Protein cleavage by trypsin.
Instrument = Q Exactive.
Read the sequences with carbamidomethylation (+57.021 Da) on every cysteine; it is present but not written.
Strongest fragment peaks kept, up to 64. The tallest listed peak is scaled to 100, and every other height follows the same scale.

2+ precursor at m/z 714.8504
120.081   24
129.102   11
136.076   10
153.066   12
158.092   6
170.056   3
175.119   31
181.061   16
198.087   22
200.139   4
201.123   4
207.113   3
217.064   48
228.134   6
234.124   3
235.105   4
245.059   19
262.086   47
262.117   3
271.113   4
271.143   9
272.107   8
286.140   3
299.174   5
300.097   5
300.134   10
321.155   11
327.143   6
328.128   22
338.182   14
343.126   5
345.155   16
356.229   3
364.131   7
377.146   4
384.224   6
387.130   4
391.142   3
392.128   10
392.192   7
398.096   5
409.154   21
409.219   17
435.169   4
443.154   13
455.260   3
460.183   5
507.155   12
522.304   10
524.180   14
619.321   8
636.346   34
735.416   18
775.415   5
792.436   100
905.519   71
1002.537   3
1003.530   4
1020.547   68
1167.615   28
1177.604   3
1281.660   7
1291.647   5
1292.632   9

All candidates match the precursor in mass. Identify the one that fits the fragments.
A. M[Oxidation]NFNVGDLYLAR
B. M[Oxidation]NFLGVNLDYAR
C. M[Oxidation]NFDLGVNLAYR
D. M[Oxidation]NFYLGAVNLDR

M[Oxidation]NFDLGVNLAYR (C).

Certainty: high, 99%
Marked peaks: 120.081: Imm-F, 136.076: Imm-Y, 158.092: y1-NH3, 175.119: y1, 198.087: b2-CH4SO, 200.139: internal NL-CO, 207.113: internal AY-CO, 228.134: internal NL, 234.124: internal NF-CO, 235.105: internal AY, 245.059: b2-NH3, 262.086: b2, 262.117: internal NF, 286.140: internal DLG, 299.174: internal NLA, 321.155: y2-NH3, 338.182: y2, 345.155: b3-CH4SO, 377.146: internal NFD, 384.224: internal LGVN, 391.142: b3-H2O, 392.128: b3-NH3, 392.192: y3-NH3, 409.154: b3, 409.219: y3, 460.183: b4-CH4SO, 507.155: b4-NH3, 522.304: y4, 524.180: b4, 619.321: y5-NH3, 636.346: y5, 735.416: y6, 775.415: y7-NH3, 792.436: y7, 905.519: y8, 1002.537: y9-H2O, 1003.530: y9-NH3, 1020.547: y9, 1167.615: y10, 1281.660: y11